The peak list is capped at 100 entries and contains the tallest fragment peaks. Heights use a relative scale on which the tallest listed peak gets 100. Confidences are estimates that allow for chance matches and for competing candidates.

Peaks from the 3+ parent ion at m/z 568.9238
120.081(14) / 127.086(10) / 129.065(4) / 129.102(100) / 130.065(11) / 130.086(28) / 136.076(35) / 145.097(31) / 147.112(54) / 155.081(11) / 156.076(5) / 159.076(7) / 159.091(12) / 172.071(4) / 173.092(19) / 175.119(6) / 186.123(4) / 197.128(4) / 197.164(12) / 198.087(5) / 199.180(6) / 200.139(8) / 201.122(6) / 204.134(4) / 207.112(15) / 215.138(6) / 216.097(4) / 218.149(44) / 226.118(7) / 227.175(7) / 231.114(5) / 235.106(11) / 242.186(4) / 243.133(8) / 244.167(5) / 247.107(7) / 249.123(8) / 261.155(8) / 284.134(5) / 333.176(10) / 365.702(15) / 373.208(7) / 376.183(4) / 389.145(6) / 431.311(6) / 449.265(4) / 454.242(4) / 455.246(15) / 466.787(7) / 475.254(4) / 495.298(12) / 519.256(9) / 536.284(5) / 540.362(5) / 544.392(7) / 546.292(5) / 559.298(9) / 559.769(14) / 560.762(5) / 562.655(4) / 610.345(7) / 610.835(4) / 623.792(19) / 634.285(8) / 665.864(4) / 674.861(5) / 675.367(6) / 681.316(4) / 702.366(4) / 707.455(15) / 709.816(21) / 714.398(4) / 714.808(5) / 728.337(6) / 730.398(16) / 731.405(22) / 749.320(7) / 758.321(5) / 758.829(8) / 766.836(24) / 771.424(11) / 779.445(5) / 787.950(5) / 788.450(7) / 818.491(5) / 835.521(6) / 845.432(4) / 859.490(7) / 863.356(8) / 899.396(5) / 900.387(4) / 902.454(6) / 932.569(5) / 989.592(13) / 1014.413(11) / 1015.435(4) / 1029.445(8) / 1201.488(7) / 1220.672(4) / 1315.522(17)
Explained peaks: 147.112 is y1 +K, 218.149 is y2 +A, 333.176 is y3 +D, 519.256 is y4 +W, 634.285 is y5 +D, 749.320 is y6 +D, 863.356 is y8 +GG, 623.792 is y11^2+ +NRL, 681.316 is y12^2+ +D, 709.816 is y13^2+ +G, 766.836 is y14^2+ +N, 173.092 is b2 +AT, 129.102 is y1-H2O, 130.086 is y1-NH3, 200.139 is y2-H2O, 201.122 is y2-NH3, 758.321 is y14-NH3^2+, 155.081 is b2-H2O, 145.097 is a2, 159.091 is imm. W, 758.829 is y14-NH3^2+ 13C
Best candidate: ATNGDNRLGGDDWDAK
Reliability: 0.99
Runners-up: nothing close
Mods: none
Precursor mass error: -0.2 ppm
Explained intensity: 42%
Cleavages seen: 11 of 15
Order not shown by the fragments: A1-T2, N6-L8

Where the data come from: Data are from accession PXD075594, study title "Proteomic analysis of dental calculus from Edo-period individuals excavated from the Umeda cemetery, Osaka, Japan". Recorded for this sample: organism: Homo sapiens; material: dental calculus (archaeological). The digestion used trypsin. The fragmentation method was HCD, and the measurements were made on Q Exactive Plus.